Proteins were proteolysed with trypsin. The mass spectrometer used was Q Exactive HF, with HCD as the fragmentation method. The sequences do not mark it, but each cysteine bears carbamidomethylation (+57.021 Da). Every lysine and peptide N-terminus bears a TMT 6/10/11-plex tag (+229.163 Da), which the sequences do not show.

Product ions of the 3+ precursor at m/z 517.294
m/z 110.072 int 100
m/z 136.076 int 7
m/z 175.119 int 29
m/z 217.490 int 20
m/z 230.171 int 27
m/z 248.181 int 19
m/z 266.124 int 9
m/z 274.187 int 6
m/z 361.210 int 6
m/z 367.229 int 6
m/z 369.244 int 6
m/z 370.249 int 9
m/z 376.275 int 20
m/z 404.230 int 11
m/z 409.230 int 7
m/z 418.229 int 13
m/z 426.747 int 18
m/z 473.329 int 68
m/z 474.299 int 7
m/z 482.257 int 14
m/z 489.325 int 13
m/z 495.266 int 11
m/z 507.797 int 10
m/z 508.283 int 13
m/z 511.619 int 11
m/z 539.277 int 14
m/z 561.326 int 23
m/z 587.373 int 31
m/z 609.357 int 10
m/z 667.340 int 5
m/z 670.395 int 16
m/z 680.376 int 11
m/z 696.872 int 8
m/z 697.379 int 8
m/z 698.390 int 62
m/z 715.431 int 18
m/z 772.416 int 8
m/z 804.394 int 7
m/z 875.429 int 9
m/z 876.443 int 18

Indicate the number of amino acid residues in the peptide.
9 amino acid residues.

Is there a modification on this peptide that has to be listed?
No.

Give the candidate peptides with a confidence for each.
MISHHQNPK
Match probability: 0.99
Not ruled out: none

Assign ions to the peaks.
376.275: y1 | 473.329: y2 | 587.373: y3 | 715.431: y4 | 426.747: y5++ | 361.210: b1 | 474.299: b2 | 561.326: b3 | 698.390: b4 | 418.229: b5++ | 482.257: b6++ | 539.277: b7++ | 680.376: b4-H2O | 670.395: a4 | 511.619: precursor-NH3+++ | 266.124: int HQ | 110.072: imm H | 230.171: intact tag